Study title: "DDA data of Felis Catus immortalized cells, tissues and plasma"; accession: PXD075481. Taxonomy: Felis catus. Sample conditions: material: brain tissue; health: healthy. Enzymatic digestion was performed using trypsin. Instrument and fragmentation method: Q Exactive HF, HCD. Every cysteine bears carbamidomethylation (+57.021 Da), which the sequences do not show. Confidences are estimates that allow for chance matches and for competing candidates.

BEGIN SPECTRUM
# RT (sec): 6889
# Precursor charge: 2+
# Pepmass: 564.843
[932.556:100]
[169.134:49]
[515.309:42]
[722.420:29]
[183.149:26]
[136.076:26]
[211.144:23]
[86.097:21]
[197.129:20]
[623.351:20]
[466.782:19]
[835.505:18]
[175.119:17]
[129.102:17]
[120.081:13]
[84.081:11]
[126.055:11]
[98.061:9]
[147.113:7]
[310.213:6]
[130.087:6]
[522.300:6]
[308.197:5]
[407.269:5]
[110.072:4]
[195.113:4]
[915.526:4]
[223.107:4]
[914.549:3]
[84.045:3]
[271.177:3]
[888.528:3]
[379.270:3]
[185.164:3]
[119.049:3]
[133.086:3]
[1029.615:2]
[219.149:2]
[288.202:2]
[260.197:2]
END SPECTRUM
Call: VPPLVTSFIR, probability 99%
Calculated monoisotopic mass: 1127.6703 Da; Intensity explained: 80%; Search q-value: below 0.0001; Taxon: Felis catus; Precursor neutral mass: 1127.671 Da; Order not fixed by the main ion series: S7-F8
Fragment ions: {"932.556": "y8", "169.134": "a2", "515.309": "y9 2+", "722.420": "y6", "183.149": "int. PL-CO", "211.144": "int. PL", "86.097": "Imm-L/I", "197.129": "b2", "623.351": "y5", "466.782": "y8 2+", "835.505": "y7", "175.119": "y1", "120.081": "Imm-F", "310.213": "int. PLV", "522.300": "y4", "308.197": "int. PPL", "407.269": "b4", "195.113": "int. PP", "915.526": "y8-NH3", "914.549": "y8-H2O", "271.177": "y2-NH3", "379.270": "a4", "1029.615": "y9", "288.202": "y2"}